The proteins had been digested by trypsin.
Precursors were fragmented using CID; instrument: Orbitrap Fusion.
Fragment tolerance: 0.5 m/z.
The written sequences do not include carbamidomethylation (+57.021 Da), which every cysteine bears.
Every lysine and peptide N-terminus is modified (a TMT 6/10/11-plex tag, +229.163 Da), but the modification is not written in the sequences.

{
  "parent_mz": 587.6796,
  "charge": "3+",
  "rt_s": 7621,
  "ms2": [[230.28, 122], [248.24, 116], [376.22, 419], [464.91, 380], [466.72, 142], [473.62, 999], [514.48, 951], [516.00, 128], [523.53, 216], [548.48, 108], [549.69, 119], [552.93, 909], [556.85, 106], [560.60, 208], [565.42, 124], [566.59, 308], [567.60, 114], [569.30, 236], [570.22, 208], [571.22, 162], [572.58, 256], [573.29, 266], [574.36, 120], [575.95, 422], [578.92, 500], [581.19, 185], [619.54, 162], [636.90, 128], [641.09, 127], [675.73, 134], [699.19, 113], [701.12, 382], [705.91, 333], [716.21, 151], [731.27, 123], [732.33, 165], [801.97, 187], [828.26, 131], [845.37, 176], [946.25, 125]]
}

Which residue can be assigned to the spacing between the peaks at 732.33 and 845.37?
Gap 113.04: leucine or isoleucine (L/I), residue mass 113.08.

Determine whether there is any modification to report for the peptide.
Yes, this peptide carries oxidation on M2.

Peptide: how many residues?
A total of 11 residues.

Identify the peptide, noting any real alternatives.
LM[Oxidation]EIITVENPK (99%)

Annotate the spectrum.
mz,ion
376.22,y1
716.21,y4
732.33,b4
845.37,b5
473.62,b6^2
523.53,b7^2
569.30,y3-H2O
464.91,b6-H2O^2
514.48,b7-H2O^2
578.92,b8-H2O^2

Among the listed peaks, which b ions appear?
b4, b5, b6 and b7.

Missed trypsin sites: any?
No missed cleavages.

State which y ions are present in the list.
y1 and y4.

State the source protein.
Golgi-specific brefeldin A-resistance guanine nucleotide exchange factor 1 (GBF1, Q92538), residues 503 to 513.